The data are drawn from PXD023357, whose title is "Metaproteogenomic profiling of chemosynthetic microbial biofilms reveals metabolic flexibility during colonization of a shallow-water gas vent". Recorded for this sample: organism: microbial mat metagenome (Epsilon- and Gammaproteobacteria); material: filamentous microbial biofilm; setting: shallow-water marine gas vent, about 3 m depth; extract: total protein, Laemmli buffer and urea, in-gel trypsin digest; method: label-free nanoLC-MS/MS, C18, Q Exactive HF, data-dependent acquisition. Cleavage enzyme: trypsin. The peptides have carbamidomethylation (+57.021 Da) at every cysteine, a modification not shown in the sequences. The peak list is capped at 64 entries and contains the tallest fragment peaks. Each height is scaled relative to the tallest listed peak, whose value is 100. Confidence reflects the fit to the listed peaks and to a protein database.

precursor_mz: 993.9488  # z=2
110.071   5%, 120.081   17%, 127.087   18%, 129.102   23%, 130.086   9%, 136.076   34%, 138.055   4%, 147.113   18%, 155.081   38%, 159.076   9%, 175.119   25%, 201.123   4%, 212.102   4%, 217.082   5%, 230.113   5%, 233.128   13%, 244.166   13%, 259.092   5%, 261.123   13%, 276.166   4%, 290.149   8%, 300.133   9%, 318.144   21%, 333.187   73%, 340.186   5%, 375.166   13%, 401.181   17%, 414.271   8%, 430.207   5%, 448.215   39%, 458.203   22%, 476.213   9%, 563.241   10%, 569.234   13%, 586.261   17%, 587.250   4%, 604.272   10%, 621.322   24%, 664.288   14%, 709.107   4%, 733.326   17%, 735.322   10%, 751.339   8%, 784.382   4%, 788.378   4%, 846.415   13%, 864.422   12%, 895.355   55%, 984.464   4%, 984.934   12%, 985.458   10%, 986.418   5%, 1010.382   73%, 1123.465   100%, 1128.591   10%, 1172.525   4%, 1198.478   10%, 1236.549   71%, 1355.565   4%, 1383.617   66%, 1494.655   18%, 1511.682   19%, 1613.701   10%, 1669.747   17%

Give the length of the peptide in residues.
A total of 18 residues.

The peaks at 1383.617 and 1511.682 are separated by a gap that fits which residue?
Gap: 128.065 | Match: glutamine (Q) | Residue mass: 128.059

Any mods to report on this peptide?
Yes - deamidation on N15.

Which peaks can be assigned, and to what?
175.12 [y1 +R], 276.17 [y2 +T], 333.19 [y3 +G], 448.22 [y4 +N[+0.9840]], 563.24 [y5 +D], 664.29 [y6 +T], 735.32 [y7 +A], 895.36 [y8 +C], 1010.38 [y9 +D], 1123.47 [y10 +I], 1236.55 [y11 +I], 1383.62 [y12 +F], 1511.68 [y13 +Q], 1669.75 [y15 +GT], 155.08 [b2 +GP], 318.14 [b3 +Y], 375.17 [b4 +G], 476.21 [b5 +T], 604.27 [b6 +Q], 751.34 [b7 +F], 864.42 [b8 +I], 430.21 [y4-H2O], 1494.66 [y13-NH3], 300.13 [b3-H2O], 458.20 [b5-H2O], 586.26 [b6-H2O], 587.25 [b6-NH3], 733.33 [b7-H2O], 846.42 [b8-H2O], 127.09 [a2], 290.15 [a3], 984.93 [p-H2O²⁺], 159.08 [internal-GT], 212.10 [internal-TQ-H2O], 217.08 [internal-TD], 230.11 [internal-TQ], 233.13 [internal-PY-CO], 261.12 [internal-PY], 120.08 [immonium F], 136.08 [immonium Y]

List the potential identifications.
GPYGTQFIIDCATDN[+0.9840]GTR, probability 99%

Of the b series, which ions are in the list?
b2, b3, b4, b5, b6, b7 and b8.

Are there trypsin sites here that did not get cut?
There are none.

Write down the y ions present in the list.
y1, y2, y3, y4, y5, y6, y7, y8, y9, y10, y11, y12, y13 and y15.